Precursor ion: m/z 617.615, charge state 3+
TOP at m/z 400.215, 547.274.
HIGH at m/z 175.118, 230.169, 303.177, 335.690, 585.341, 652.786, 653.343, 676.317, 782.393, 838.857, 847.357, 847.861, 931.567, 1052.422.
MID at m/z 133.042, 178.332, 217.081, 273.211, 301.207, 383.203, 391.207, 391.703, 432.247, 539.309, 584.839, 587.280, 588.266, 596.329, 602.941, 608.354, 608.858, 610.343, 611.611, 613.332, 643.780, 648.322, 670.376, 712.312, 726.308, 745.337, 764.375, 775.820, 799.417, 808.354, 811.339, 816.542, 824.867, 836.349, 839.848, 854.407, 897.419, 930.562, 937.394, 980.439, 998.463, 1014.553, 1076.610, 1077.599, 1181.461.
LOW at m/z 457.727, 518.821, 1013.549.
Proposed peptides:
* [TMT6plex]-AMDEC[Carbamidomethyl]TDEGGRPQR | 99%
Modified residues: a TMT 6/10/11-plex tag on the N-terminus and carbamidomethylation on C5
Chemical formula: C69[13C]4H120N23[15N]O28S2
Share of listed intensity explained: 70%
Bonds covered: 11 of 13
Source protein: Laminin subunit gamma-1 (LAMC1, P11047)
Residues: 36-49
Residues whose order the peaks leave open: G9-R11
Peak assignments: 400.22: y7++, 547.27: b3+, 1052.42: b7+, 676.32: b4+, 335.69: y6++, 652.79: y11++, 175.12: y1+, 303.18: y2+, 653.34: y6-NH3+, 230.17: intact tag, 838.86: b13++, 782.39: y7-NH3+, 897.42: y8-NH3+, 836.35: b5+, 726.31: b11++, 301.21: b1+, 432.25: b2+, 588.27: y10++, 133.04: imm(C(cam)), 391.21: y7-H2O++, 611.61: precursor-H2O+++, 775.82: y13++, 998.46: y9-NH3+, 808.35: a5+, 596.33: y5-NH3+, 383.20: y3-NH3+, 799.42: y7+, 643.78: y11-H2O++, 648.32: a4+, 1181.46: b8+, 273.21: a1+, 937.39: b6+, 670.38: y6+, 217.08: TD internal, 391.70: y7-NH3++, 539.31: y4-NH3+, 457.73: y8++

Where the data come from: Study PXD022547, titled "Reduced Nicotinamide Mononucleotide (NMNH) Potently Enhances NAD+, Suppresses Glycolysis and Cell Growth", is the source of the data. Organism: Homo sapiens. Conditions of this sample: material: cultured cells. Peptides were produced with trypsin as the protease. Precursors were fragmented using HCD; instrument: Orbitrap Fusion Lumos.